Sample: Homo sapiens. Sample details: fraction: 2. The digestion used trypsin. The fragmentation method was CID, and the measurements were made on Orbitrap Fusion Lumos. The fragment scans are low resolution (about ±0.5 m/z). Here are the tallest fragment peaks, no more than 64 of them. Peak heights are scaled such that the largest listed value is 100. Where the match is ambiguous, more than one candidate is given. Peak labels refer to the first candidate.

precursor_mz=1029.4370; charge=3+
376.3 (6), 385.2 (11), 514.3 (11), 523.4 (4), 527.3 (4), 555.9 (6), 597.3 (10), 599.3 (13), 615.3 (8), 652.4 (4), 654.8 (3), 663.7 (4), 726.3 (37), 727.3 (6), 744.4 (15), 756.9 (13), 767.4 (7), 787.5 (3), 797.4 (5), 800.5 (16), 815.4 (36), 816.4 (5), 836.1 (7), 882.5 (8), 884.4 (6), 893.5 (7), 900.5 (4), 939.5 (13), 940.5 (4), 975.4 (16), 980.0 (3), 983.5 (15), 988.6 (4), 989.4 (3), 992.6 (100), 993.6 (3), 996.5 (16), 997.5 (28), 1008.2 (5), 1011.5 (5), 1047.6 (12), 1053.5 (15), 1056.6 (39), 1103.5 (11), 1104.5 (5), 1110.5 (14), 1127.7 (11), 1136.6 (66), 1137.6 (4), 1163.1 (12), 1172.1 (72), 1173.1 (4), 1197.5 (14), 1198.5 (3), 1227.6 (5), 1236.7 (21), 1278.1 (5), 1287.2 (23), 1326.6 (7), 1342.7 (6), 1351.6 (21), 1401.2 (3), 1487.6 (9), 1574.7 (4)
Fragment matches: y1 = 376.3 | b4 = 385.2 | b5 = 514.3 | y2 = 523.4 | y8++ = 527.3 | y9++ = 555.9 | b6-H2O = 597.3 | y10++ = 599.3 | b6 = 615.3 | y3 = 652.4 | b7-H2O = 726.3 | b7-H2O isotope = 727.3 | b7 = 744.4 | y12++ = 756.9 | y4 = 767.4 | b8-H2O = 797.4 | y13++ = 800.5 | b8 = 815.4 | b8 isotope = 816.4 | y14++ = 836.1 | y5 = 882.5 | y15-H2O++ = 884.4 | y15++ = 893.5 | y6 = 939.5 | y6 isotope = 940.5 | b9 = 975.4 | b18-H2O++ = 980.0 | y17-H2O++ = 983.5 | y17++ = 992.6 | y7 = 996.5 | y18-H2O++ = 1047.6 | y8 = 1053.5 | y18++ = 1056.6 | b10 = 1103.5 | b10 isotope = 1104.5 | y9 = 1110.5 | y19-H2O++ = 1127.7 | y19++ = 1136.6 | y20-H2O++ = 1163.1 | y20++ = 1172.1 | y10 = 1197.5 | y10 isotope = 1198.5 | y21-H2O++ = 1227.6 | y21++ = 1236.7 | y22-H2O++ = 1278.1 | y22++ = 1287.2 | y11 = 1326.6 | y23-H2O++ = 1342.7 | y23++ = 1351.6 | y24++ = 1401.2 | b14 = 1487.6 | b15 = 1574.7
Best hit: [+42.0106]-ATAVETEAC[+57.0215]QPTDASWESGGGGDDEM[+15.9949]K[+229.1629] (very high, 99%)
Molecular formula: C122[13C]4H193N32[15N]O53S2
Calculated mass: 3085.2967 Da
Precursor mass error: -2.5 ppm
Explained intensity: 92%
Bond coverage: 23 of 26
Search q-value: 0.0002
Protein match: Protein TASOR (TASOR, Q9UK61)
Protein positions: 2-28
Observed mass: 3085.289 Da